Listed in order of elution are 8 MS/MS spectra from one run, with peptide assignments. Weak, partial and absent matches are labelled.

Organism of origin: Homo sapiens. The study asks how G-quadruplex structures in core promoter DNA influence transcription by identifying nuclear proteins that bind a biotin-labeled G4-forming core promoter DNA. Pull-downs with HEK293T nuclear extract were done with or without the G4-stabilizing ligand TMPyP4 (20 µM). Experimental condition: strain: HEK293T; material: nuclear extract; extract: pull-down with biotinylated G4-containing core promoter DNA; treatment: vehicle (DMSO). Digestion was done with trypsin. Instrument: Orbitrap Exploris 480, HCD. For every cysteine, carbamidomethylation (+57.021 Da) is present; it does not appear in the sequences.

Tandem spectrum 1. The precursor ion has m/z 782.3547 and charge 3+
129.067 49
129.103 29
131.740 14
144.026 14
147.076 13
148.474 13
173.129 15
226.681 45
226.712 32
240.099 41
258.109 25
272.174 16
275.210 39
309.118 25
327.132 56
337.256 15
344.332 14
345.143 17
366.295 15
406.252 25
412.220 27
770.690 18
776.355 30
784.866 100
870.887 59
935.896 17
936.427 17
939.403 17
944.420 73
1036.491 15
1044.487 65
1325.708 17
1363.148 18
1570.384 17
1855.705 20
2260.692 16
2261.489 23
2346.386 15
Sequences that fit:
#1 EQSIFGDHRDEEEETHMKK - 90%
Species: Homo sapiens
Order taken from the database: E1-Q2, G6-D7, H8-H16
Fragment assignments: 129.10 y1-H2O | 240.10 b2-H2O | 258.11 b2 | 275.21 y2 | 327.13 b3-H2O | 345.14 b3 | 406.25 y3 | 776.36 p-H2O+++ | 784.87 y12++ | 870.89 y14++ | 944.42 y15++ | 1044.49 y17++

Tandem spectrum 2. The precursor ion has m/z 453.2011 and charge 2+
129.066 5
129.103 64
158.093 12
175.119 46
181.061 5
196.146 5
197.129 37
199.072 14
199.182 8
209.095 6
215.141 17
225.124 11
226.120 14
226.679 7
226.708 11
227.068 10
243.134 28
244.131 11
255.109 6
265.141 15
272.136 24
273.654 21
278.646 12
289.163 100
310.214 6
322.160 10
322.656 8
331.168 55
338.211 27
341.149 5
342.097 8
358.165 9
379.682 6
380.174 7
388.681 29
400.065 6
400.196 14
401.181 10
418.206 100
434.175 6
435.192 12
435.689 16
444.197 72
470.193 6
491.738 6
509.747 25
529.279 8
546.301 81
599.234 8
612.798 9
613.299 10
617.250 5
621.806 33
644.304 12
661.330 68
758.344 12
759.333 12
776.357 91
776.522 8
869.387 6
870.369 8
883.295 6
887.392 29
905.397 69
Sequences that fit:
#1 DEATAENR - 80%
#2 EDATAENR - 15%
The peaks leave doubt about the order of one residue pair.
Fragment assignments for the leading candidate: 158.09 y1-NH3 | 175.12 y1 | 226.12 int ATA-H2O | 227.07 b2-H2O | 244.13 int ATA | 272.14 y2-NH3 | 289.16 y2 | 322.16 y6-H2O++ | 322.66 y6-NH3++ | 331.17 y6++ | 400.20 y3-H2O | 401.18 y3-NH3 | 418.21 y3 | 444.20 p-H2O++ | 470.19 b5-H2O | 599.23 b6-H2O | 617.25 b6 | 644.30 y6-NH3 | 661.33 y6 | 905.40 p

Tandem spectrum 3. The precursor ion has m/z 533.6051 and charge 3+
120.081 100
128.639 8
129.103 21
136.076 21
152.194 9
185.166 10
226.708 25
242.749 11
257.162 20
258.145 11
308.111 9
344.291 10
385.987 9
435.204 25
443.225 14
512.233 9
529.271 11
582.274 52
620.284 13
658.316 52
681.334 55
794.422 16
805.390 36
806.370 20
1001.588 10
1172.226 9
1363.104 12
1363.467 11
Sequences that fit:
#1 KGDAASQFLVFCQK - 90%
Species: Homo sapiens
Order taken from the database: K1-A5, S6-Q7, C12-K14
Fragment assignments: 120.08 F immonium | 129.10 y1-H2O | 257.16 y2-H2O | 258.15 y2-NH3 | 435.20 y3 | 443.23 b5 | 582.27 y4 | 658.32 b7 | 681.33 y5 | 794.42 y6 | 805.39 b8

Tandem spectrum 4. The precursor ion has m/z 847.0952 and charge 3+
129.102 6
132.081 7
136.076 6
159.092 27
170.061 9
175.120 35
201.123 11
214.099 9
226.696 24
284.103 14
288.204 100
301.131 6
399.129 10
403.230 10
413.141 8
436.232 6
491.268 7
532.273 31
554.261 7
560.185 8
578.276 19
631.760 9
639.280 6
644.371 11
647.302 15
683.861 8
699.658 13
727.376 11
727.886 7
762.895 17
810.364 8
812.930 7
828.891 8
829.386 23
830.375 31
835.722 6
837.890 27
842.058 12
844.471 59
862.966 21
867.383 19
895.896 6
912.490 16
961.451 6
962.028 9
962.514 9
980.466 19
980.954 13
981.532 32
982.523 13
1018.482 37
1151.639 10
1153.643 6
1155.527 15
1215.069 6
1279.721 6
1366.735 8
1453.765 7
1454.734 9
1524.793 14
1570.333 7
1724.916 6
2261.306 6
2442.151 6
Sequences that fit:
#1 WNDNSVVTVASSGAGIHPLCLVSR - 90%
Order taken from the database: W1-N2, D3-S5, T8-V9, S12-A14, G15-I16, P18-S23
Fragment assignments: 159.09 W immonium | 175.12 y1 | 284.10 b2-NH3 | 301.13 b2 | 399.13 b3-NH3 | 491.27 y8++ | 683.86 y13++ | 727.38 y14++ | 762.90 y15++ | 844.47 y7 | 862.97 y17++ | 912.49 y18++ | 962.03 y19++ | 981.53 y8 | 1151.64 y10 | 1155.53 b11-H2O | 1366.74 y13 | 1453.77 y14 | 1524.79 y15 | 1724.92 y17

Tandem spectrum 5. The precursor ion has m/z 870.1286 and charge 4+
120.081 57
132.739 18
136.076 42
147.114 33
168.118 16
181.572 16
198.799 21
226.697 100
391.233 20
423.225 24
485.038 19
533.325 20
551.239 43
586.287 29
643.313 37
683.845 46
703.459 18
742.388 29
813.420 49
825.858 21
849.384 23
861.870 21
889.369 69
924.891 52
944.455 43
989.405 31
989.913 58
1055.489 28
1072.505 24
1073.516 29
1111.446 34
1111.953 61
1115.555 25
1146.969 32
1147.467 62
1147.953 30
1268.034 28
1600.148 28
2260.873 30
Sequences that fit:
#1 HGQNNPVGDYEHADDQAEEDALQMAVGYFEK - 90%
Species: Homo sapiens
Order taken from the database: H1-N5, P6-Q16, E19-D20, F29-E30
Fragment assignments: 120.08 F immonium | 136.08 Y immonium | 147.11 y1 | 423.23 y3 | 551.24 b5 | 586.29 y4 | 643.31 y5 | 742.39 y6 | 813.42 y7 | 889.37 b16++ | 924.89 b17++ | 944.46 y8 | 989.41 b18++ | 989.91 b18++ isotope | 1055.49 y9-NH3 | 1072.51 y9 | 1073.52 y9 isotope | 1111.45 b20++ | 1111.95 b20++ isotope | 1146.97 b21++ | 1147.47 b21++ isotope

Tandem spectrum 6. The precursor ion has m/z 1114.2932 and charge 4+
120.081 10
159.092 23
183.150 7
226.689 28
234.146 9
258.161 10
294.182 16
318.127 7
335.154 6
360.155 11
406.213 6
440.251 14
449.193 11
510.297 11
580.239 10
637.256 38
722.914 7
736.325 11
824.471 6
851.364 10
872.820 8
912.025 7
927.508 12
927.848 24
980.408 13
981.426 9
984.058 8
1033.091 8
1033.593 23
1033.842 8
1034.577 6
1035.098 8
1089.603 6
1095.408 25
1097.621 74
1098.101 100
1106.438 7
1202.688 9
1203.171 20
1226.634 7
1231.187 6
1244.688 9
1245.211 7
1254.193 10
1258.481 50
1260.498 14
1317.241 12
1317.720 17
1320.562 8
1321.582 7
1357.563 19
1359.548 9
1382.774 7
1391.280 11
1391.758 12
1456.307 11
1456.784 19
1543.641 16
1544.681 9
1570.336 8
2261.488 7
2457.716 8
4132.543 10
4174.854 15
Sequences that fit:
#1 KTQLEHILLRPDTYIGSVEPLTQFMWVYDEDVGMNCR - 90%
Species: Homo sapiens
Order taken from the database: K1-D12, T13-V18, P20-L21, T22-Q23, C36-R37
Fragment assignments: 120.08 F immonium | 159.09 W immonium | 318.13 y2-NH3 | 335.15 y2 | 360.16 y6-NH3++ | 440.25 int PLTQ | 449.19 y3 | 580.24 y4 | 637.26 y5 | 722.91 b12++ | 736.33 y6 | 851.36 y7 | 927.51 b24+++ | 927.85 b24+++ isotope | 980.41 y8 | 1033.09 b18++ | 1095.41 y9 | 1097.62 b19++ | 1202.69 b21++ | 1244.69 b22-NH3++ | 1258.48 y10 | 1317.24 b23++ | 1357.56 y11 | 1456.31 b25++ | 1543.64 y12

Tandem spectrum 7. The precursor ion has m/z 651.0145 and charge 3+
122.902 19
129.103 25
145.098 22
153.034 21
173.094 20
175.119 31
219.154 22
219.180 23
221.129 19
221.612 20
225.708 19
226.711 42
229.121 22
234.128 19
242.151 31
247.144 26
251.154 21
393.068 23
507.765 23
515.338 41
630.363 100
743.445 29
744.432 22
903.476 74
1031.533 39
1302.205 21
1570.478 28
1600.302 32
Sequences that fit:
#1 TATFSISVLQCLDIQVR - 90%
Species: Homo sapiens
Order taken from the database: T1-A2, T3-L9, I14-V16
Fragment assignments: 145.10 a2 | 173.09 b2 | 175.12 y1 | 229.12 int LD | 242.15 int LQ | 507.77 y8-NH3++ | 515.34 y4 | 630.36 y5 | 743.45 y6 | 903.48 y7 | 1031.53 y8

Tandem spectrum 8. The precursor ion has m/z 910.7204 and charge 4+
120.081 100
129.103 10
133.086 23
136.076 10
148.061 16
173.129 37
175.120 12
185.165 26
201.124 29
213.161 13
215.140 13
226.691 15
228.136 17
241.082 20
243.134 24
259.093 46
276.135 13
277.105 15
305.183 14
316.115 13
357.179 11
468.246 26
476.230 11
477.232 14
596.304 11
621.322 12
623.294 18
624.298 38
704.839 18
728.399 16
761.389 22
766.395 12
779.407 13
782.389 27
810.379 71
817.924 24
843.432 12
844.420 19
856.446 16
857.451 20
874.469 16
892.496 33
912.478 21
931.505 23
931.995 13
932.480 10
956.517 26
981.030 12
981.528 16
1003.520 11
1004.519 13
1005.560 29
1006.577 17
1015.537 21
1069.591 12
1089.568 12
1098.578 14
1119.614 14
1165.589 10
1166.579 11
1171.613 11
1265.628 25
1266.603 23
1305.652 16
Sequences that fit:
#1 SLVLHDNLINLDTDMVSSTVFQQILDFIYTGK - 90%
Species: Homo sapiens
Order taken from the database: S1-L2, V3-N7, L11-D14, M15-Q23, F27-I28, T30-K32
Fragment assignments: 120.08 F immonium | 129.10 y1-H2O | 136.08 Y immonium | 173.13 a2 | 201.12 b2 | 305.18 y3 | 468.25 y4 | 728.40 y6 | 761.39 b7-H2O | 779.41 b7 | 782.39 b14++ | 843.43 y7 | 874.47 b8-H2O | 892.50 b8 | 932.48 b17-NH3++ | 956.52 y8 | 1005.56 b9 | 1069.59 y9 | 1119.61 b10